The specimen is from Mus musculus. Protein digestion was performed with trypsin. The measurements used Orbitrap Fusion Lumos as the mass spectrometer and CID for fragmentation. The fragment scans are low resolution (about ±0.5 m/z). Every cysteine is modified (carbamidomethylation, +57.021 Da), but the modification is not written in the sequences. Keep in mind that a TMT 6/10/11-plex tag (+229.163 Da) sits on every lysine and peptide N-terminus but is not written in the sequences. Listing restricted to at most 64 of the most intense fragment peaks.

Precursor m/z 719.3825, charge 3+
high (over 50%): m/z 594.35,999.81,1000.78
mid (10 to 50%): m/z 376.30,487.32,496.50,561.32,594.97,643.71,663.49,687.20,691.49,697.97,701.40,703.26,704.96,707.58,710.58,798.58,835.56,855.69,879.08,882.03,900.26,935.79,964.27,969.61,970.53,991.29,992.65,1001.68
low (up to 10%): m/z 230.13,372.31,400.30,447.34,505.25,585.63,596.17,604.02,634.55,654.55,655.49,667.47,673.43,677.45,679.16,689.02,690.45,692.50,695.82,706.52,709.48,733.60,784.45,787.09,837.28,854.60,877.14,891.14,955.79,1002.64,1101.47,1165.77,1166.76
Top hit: GLSPAQADSQFLENAK plus a sodium ion in place of a proton (+21.982 Da), site not determined, 0.90
Protein match: Band 4.1-like protein 2 (Epb41l2, O70318)
Location: 377-392
Taxon: Mus musculus
Peak identities: 835.56 -> y(13)++, 798.58 -> b(13)++, 879.08 -> y(14)++, 594.97 -> b(10)-H2O++, 991.29 -> b(8)+, 561.32 -> y(3)+, 496.50 -> b(8)++, 376.30 -> y(1)+, 855.69 -> b(14)++, 687.20 -> y(10)++, 882.03 -> b(15)-H2O++, 935.79 -> y(15)++, 487.32 -> b(3)+, 400.30 -> b(2)+, 677.45 -> b(11)++, 604.02 -> b(10)++, 854.60 -> b(7)+, 673.43 -> y(4)-NH3+, 372.31 -> a(2)+, 655.49 -> b(5)+, 1165.77 -> y(8)+, 447.34 -> y(2)+, 690.45 -> y(4)+, 891.14 -> b(15)++, 787.09 -> y(12)++